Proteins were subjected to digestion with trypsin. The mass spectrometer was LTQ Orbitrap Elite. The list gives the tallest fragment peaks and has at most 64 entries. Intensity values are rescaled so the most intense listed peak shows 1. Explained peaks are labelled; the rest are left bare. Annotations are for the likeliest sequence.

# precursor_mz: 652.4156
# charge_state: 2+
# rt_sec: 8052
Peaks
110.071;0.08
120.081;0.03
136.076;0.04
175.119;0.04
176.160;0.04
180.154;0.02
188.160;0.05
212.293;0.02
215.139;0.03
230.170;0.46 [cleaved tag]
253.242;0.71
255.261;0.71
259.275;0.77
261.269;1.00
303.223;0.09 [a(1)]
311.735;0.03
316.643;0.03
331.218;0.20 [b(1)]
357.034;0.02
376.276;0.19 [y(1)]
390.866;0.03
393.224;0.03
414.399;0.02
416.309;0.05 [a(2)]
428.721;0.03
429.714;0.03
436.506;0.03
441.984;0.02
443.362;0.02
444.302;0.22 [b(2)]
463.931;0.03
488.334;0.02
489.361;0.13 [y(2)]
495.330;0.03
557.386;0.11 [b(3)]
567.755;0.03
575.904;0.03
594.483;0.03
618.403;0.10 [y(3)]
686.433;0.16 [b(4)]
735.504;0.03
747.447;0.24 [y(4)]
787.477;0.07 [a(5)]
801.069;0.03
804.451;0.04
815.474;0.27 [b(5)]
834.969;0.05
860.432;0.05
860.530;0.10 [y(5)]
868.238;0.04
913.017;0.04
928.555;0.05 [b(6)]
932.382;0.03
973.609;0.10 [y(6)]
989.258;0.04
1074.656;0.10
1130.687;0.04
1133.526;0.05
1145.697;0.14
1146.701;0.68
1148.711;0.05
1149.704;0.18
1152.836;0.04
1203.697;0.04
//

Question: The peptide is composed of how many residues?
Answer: 7 amino acid residues.

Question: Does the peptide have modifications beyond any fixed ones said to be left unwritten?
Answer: Yes, specifically a TMT 6/10/11-plex tag on the N-terminus and a TMT 6/10/11-plex tag on K7.

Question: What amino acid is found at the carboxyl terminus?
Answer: K, lysine.

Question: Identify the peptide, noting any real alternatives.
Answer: (+229.16)-TLIEEIK(+229.16)
Confidence in the match: 0.90
Could also be: (+229.16)-TLIEELK(+229.16) - 0.05
The I/L forms fit the peaks equally well.

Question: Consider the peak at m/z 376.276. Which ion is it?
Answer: m/z 376.276 is identified as y(1), representing the last residue (K), charge 1+.